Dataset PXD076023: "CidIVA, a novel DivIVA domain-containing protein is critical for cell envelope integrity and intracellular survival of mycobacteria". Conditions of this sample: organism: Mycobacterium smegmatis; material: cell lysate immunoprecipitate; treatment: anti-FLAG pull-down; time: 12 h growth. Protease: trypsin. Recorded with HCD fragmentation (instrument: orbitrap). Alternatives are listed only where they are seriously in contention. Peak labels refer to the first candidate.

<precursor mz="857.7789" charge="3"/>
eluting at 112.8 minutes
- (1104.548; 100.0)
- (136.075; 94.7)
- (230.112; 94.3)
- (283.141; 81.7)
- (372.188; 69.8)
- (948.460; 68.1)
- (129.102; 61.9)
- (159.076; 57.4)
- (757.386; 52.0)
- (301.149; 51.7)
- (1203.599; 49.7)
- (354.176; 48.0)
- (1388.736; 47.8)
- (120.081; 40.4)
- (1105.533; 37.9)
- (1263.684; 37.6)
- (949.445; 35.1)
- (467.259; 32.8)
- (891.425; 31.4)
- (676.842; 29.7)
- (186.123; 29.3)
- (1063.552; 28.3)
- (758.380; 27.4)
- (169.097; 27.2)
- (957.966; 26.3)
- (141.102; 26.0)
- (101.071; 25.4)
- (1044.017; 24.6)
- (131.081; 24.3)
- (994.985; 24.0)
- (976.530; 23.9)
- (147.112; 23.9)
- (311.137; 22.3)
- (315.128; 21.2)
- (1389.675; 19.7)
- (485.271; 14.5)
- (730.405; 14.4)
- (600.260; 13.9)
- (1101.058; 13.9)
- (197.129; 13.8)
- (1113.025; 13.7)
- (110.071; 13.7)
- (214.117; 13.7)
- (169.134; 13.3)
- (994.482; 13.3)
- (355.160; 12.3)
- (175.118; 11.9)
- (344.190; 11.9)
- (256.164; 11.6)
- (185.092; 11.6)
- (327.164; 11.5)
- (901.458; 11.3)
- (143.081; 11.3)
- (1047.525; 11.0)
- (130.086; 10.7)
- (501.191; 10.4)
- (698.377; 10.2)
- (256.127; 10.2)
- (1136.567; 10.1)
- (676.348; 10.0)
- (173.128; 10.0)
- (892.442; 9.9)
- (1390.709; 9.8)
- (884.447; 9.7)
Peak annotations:
175.118,y1 +R
891.425,y8
948.460,y9 +G
1047.525,y10 +V
1104.548,y11 +G
1203.599,y12 +V
1388.736,y13 +K(+57.02)
901.458,y18 2+
994.482,y20 2+ +DA
1044.017,y21 2+ +V
159.076,b2 +SA
230.112,b3 +A
301.149,b4 +A
372.188,b5 +A
485.271,b6 +L
892.442,y18-H2O 2+
283.141,b4-H2O
354.176,b5-H2O
467.259,b6-H2O
676.348,b15-NH3 2+
131.081,a2
344.190,a5
143.081,internal AA
214.117,internal AAA
256.164,internal AAL
315.128,internal DAGA
994.985,y20 2+ isotope
Potential peptides: {"SAAAALVDAGADAVK(+57.02)VGVGPGSIC(+57.02)TTR": 0.70}
Observed mass: 2570.315 Da